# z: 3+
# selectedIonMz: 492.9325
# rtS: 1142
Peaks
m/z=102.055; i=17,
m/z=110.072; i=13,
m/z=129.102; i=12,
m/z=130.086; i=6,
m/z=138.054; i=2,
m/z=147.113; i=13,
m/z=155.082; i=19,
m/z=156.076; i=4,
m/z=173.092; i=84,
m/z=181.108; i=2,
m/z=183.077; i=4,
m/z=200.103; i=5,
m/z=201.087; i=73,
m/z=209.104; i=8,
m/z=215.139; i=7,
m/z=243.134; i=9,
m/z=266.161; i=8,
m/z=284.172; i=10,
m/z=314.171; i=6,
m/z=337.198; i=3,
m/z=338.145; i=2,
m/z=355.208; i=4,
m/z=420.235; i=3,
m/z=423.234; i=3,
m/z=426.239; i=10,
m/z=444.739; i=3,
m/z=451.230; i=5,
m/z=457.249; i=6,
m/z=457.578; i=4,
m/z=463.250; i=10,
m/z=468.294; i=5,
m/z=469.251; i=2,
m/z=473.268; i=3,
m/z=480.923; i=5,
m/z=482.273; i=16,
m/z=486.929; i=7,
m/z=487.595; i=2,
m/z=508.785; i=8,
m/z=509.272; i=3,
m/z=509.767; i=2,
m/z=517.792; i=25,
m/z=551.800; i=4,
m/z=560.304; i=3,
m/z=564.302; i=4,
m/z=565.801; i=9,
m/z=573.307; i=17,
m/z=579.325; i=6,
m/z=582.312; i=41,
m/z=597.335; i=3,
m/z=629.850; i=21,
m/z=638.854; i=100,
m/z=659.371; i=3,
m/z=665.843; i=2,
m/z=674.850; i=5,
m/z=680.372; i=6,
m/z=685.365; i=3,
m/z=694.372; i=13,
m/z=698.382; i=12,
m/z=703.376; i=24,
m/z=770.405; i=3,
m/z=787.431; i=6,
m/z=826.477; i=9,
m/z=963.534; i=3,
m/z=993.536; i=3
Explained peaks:
- y1 +K, 147.113
- y2 +H, 284.172
- y3 +A, 355.208
- y4 +L, 468.294
- y5 +E, 597.335
- y6 +T, 698.382
- y7 +K, 826.477
- y8 +H, 963.534
- y8 2+, 482.273
- y9 2+ +A, 517.792
- y10 2+ +E, 582.312
- y11 2+ +I, 638.854
- y11 3+, 426.239
- y12 2+ +E, 703.376
- y12 3+, 469.251
- b2 +AE, 201.087
- b3 +I, 314.171
- b12 2+, 665.843
- y1-H2O, 129.102
- y1-NH3, 130.086
- y2-H2O, 266.161
- y3-H2O, 337.198
- y5-H2O, 579.325
- y6-H2O, 680.372
- y8-H2O 2+, 473.268
- y9-H2O 2+, 508.785
- y10-H2O 2+, 573.307
- y11-H2O 2+, 629.850
- y12-H2O 2+, 694.372
- b2-H2O, 183.077
- a2, 173.092
- precursor-H2O 3+, 486.929
- internal-AH-CO, 181.108
- internal-AH, 209.104
- internal-EI-CO, 215.139
- internal-EI, 243.134
- internal-EAH, 338.145
- internal-IEAH, 451.230
- immonium E, 102.055
- immonium H, 110.072
Possible peptides:
1) AEIEAHKTELAHK (0.99)
Modified residues: none | Elemental formula: C64H105N19O21 | Matched intensity: 85% | Protein: Uncharacterized protein (WBGene00098367, A0A2A6C6W1) | Residues: 1550-1562 | Stretches of unproven order: none

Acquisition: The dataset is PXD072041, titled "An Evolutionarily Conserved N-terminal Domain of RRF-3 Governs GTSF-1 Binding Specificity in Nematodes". The study covers Caenorhabditis briggsae and Pristionchus pacificus. Recorded for this sample: material: whole animals (gravid adults); genotype: wild type; treatment: IgG control (rabbit IgG); time: adult; extract: immunoprecipitation. The enzyme used for digestion was trypsin. Fragmentation was carried out by HCD, with Q Exactive Plus as the instrument.